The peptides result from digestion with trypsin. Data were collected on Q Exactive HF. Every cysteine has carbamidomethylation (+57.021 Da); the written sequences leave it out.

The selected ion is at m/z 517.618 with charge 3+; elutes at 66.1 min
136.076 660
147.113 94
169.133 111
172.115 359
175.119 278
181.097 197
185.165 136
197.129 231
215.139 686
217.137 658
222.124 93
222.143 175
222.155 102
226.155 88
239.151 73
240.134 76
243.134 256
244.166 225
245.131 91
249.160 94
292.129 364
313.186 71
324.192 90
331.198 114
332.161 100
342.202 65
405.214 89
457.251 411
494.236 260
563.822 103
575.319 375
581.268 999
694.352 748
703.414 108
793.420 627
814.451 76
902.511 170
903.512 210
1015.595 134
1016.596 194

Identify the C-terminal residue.
Residue: lysine (K).

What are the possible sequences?
MLYQLAQKPFSPK 99%

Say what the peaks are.
136.08 -> Y immonium, 147.11 -> y1, 217.14 -> a2, 226.16 -> y2-H2O, 244.17 -> y2, 245.13 -> b2, 313.19 -> y3-H2O, 331.20 -> y3, 332.16 -> internal-PFS, 405.21 -> internal-LYQ, 563.82 -> y10-NH3(2+), 575.32 -> y5, 694.35 -> b12-NH3(2+), 703.41 -> y6, 814.45 -> y7-NH3, 902.51 -> y8, 1015.60 -> y9

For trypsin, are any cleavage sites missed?
Count: 0.

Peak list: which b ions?
b2.

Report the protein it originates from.
phenylalanine--tRNA ligase (KK1_012360, A0A151TGA0), residues 326 to 338.

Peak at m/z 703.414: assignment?
The signal at m/z 703.414 corresponds to y6, namely the last 6 residues (KPFSPK), charge 1+.